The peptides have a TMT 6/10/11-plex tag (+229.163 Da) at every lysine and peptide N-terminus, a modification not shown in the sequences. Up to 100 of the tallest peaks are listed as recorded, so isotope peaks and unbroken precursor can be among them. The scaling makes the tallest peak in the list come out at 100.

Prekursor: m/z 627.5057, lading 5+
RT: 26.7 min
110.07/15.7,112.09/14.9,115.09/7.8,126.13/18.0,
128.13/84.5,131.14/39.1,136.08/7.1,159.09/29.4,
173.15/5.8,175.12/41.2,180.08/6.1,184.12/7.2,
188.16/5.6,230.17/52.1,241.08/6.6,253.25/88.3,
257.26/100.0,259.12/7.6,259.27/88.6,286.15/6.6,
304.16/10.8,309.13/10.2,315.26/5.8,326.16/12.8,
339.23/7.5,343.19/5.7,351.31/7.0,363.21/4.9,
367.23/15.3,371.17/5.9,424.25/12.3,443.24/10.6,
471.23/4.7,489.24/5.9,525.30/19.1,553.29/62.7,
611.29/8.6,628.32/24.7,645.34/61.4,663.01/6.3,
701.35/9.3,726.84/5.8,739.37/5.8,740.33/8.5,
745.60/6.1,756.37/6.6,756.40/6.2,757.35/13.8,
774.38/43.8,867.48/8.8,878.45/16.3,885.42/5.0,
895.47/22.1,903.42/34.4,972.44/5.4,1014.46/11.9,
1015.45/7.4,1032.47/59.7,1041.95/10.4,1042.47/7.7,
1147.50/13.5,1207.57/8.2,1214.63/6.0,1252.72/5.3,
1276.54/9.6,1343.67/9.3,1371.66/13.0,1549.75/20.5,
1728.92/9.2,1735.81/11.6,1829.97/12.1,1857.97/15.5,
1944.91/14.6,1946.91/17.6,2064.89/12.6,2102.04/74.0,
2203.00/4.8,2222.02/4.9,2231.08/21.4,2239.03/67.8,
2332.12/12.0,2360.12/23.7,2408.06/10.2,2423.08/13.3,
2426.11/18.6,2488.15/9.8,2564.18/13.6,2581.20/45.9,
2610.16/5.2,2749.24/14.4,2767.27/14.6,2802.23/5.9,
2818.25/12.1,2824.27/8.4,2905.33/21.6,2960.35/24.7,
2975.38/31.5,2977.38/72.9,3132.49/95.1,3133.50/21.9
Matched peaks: {"175.12": "y1", "304.16": "y2", "645.34": "y5", "774.38": "y6", "903.42": "y7", "1032.47": "y8", "1147.50": "y9", "1276.54": "y10", "2239.03": "y16", "2581.20": "y18", "2767.27": "y20", "367.23": "b1", "184.12": "b1++", "424.25": "b2", "553.29": "b3", "739.37": "b4", "895.47": "b5", "1371.66": "b9", "1728.92": "b10", "1857.97": "b11", "663.01": "b12+++", "2102.04": "b13", "701.35": "b13+++", "2231.08": "b14", "2360.12": "b15", "286.15": "y2-H2O", "443.24": "y3-NH3", "756.37": "y6-H2O", "757.35": "y6-NH3", "885.42": "y7-H2O", "1014.46": "y8-H2O", "1015.45": "y8-NH3", "2222.02": "y16-NH3", "2564.18": "y18-NH3", "878.45": "b5-NH3", "339.23": "a1", "525.30": "a3", "867.48": "a5", "1343.67": "a9", "1829.97": "a11", "2332.12": "a15", "3133.50": "p", "343.19": "internal WR", "471.23": "internal EGQR", "110.07": "immonium H", "112.09": "immonium R-NH3", "136.08": "immonium Y", "159.09": "immonium W", "230.17": "intact tag", "126.13": "reporter", "128.13": "reporter", "131.14": "reporter"}
Candidate sequences:
1. HGEWRPSYEKEEDEEEGQRER: 99%
Mods: only the fixed ones
Chemical formula: C127[13C]8H203N37[15N]2O47
Calculated mass: 3132.4903 Da
Intensity explained: 56%
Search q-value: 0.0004
Measured neutral mass: 3132.492 Da

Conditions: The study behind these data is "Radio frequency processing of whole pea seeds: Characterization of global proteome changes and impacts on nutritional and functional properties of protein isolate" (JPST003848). The analysed material came from Lathyrus oleraceus subsp. oleraceus. The sample: material: seed protein isolate. Enzymatic digestion was performed using trypsin. Instrument: Q Exactive.